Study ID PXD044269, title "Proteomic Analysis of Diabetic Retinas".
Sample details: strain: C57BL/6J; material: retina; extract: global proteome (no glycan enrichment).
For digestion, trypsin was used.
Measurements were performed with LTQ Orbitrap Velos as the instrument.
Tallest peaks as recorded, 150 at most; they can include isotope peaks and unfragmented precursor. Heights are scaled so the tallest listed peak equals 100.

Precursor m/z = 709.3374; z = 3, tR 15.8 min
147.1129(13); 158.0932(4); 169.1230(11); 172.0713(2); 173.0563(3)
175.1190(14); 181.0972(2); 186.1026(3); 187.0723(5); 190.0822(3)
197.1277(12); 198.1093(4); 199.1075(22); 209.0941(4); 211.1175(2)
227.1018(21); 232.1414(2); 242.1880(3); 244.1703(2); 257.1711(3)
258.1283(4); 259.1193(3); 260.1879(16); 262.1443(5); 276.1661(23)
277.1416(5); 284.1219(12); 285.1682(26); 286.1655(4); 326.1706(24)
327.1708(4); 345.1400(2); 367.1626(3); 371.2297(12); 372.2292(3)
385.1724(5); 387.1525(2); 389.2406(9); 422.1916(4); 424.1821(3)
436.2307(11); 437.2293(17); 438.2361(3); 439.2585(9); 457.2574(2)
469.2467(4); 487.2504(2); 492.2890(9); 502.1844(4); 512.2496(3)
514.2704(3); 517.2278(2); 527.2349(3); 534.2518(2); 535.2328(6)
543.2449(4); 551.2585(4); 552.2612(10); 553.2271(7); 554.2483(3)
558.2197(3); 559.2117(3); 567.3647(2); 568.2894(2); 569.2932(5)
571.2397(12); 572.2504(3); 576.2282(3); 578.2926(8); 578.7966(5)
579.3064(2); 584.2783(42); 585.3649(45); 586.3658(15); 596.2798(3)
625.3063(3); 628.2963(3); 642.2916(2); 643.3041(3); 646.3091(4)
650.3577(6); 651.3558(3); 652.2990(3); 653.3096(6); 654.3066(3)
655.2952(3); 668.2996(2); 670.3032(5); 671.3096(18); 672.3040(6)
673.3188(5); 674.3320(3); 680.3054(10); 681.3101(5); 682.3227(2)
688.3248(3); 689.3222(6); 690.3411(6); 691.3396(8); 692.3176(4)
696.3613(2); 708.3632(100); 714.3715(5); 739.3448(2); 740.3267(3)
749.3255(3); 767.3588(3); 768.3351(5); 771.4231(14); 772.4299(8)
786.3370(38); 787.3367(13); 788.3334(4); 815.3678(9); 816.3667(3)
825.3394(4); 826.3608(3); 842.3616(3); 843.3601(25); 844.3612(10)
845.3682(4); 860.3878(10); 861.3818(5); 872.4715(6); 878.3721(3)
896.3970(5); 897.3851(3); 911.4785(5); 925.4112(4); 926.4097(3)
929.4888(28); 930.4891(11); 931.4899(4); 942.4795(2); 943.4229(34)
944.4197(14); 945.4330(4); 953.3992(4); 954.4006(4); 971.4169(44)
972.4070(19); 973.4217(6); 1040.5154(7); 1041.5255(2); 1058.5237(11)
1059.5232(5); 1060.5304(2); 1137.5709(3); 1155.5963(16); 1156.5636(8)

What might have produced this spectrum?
{"GARPSDSN[Deamidated]GQPEGTGEPVELK": "99%"}

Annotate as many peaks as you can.
y1 147.1129
int(N[Deamidated]G) 173.0563
int(EG) 187.0723
int(PV) 197.1277
int(PE-CO) 199.1075
int(PE-H2O) 209.0941
int(PE) 227.1018
y2-H2O 242.1880
a3 257.1711
int(PEG) 284.1219
b3 285.1682
int(EPV) 326.1706
int(EPV) 13C 327.1708
int(EGTG) 345.1400
y3-H2O 371.2297
y3-H2O 13C 372.2292
int(PEGT) 385.1724
int(PSDS) 387.1525
y3 389.2406
b9++ 422.1916
b5 469.2467
y11-H2O++ 569.2932
int(PEGTGE) 571.2397
y11++ 578.2926
y11++ 13C 578.7966
b6 584.2783
y5 585.3649
y5 13C 586.3658
b7-H2O 653.3096
b7 671.3096
b8-H2O 768.3351
y7 771.4231
y7 13C 772.4299
b8 786.3370
b8 13C 787.3367
b8 13C2 788.3334
a9 815.3678
a9 13C 816.3667
b9-H2O 825.3394
b9 843.3601
b9 13C 844.3612
b9 13C2 845.3682
b18-H2O++ 860.3878
y8 872.4715
y9-H2O 911.4785
b19-NH3++ 925.4112
y9 929.4888
y9 13C 930.4891
y9 13C2 931.4899
a10 943.4229
a10 13C 944.4197
b10-H2O 953.3992
b10-H2O 13C 954.4006
b10 971.4169
y10-H2O 1040.5154
y10-H2O 13C 1041.5255
y10 1058.5237
y10 13C 1059.5232
y10 13C2 1060.5304
y11-H2O 1137.5709
y11 1155.5963

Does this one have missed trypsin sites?
No site was missed.

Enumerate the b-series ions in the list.
b3, b5, b6, b7, b8, b9 and b10.